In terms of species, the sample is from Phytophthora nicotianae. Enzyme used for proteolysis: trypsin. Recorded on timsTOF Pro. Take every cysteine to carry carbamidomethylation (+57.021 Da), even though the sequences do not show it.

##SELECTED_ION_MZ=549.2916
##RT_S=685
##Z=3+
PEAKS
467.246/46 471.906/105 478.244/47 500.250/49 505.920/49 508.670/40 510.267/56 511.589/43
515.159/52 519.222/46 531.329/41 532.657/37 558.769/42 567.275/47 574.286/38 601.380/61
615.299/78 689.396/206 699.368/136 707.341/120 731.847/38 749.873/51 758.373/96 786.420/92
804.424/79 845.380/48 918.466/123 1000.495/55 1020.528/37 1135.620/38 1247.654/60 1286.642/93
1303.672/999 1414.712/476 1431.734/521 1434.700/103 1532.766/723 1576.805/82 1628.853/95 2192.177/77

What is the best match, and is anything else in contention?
{"ITQGLNTNDSADLKR": "near certain, 99%"}

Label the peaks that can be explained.
531.329 [y4]; 689.396 [y6 +SA]; 804.424 [y7 +D]; 918.466 [y8 +N]; 510.267 [y9^2 +T]; 567.275 [y10^2 +N]; 1303.672 [y12 +GL]; 1431.734 [y13 +Q]; 1532.766 [y14 +T]; 786.420 [y7-18]; 558.769 [y10-17^2]; 615.299 [y11-17^2]; 1286.642 [y12-17]; 1414.712 [y13-17]; 758.373 [y14-17^2]

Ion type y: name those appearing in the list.
y4, y6, y7, y8, y9, y10, y12, y13 and y14.

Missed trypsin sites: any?
Cleavage did not occur after K14; the total is 1.

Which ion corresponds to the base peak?
Assignment for m/z 1303.672: y12, i.e. the last 12 residues (GLNTNDSADLKR), charge 1+.

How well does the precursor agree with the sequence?
The m/z should be 549.2883 in theory, so the error is +6.0 ppm.